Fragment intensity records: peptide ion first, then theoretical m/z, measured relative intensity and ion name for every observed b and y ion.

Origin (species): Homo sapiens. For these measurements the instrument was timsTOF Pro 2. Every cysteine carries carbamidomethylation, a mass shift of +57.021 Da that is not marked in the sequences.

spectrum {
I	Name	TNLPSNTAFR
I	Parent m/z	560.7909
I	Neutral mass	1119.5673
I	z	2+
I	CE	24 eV
216.098,402[b2] 329.182,422[b3] 608.315,430[y5] 695.347,411[y6] 728.357,321[b7] 792.400,999[y7] 905.484,281[y8] 1019.527,222[y9]
}

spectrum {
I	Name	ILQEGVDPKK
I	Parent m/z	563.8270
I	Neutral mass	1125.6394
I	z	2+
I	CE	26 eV
227.175,66[b2] 275.208,323[y2] 355.234,352[b3] 372.261,618[y3] 484.277,288[b4] 487.287,255[y4] 541.298,252[b5] 586.356,126[y5] 640.366,264[b6] 643.377,999[y6]
755.393,290[b7] 772.420,977[y7] 900.479,864[y8] 980.541,246[b9] 1013.563,197[y9]
}

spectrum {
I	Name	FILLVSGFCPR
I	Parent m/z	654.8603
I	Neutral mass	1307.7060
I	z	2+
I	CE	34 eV
261.160,449[b2] 374.244,903[b3] 432.202,580[y3] 487.328,712[b4] 579.271,544[y4] 586.396,485[b5] 636.292,532[y5] 673.428,281[b6] 723.324,999[y6] 822.393,819[y7]
935.477,766[y8] 1048.561,263[y9] 1161.645,455[y10]
}

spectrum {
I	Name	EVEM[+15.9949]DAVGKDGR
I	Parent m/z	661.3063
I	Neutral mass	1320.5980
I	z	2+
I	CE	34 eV
358.161,437[b3] 532.284,369[y5] 631.352,193[y6] 691.260,445[b6] 702.389,999[y7] 790.329,831[b7] 817.416,512[y8] 964.452,453[y9] 1090.472,705[b10] 1093.494,76[y10]
}

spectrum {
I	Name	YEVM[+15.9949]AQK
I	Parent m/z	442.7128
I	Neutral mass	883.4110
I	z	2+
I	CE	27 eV
275.171,624[y2] 293.113,547[b2] 346.208,613[y3] 392.182,482[b3] 493.244,488[y4] 539.217,482[b4] 592.312,999[y5] 721.355,987[y6]
}

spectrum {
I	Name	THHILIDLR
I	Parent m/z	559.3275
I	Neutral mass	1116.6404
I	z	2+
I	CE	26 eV
239.114,207[b2] 288.203,639[y2] 376.173,480[b3] 403.230,258[y3] 489.257,441[b4] 516.314,131[y4] 602.341,253[b5] 629.398,561[y5] 715.425,152[b6] 742.482,789[y6]
830.452,615[b7] 879.541,999[y7]
}

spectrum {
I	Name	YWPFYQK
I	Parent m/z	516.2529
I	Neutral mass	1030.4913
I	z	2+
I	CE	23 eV
350.150,628[b2] 438.235,391[y3] 585.303,391[y4] 682.356,999[y5] 868.435,61[y6]
}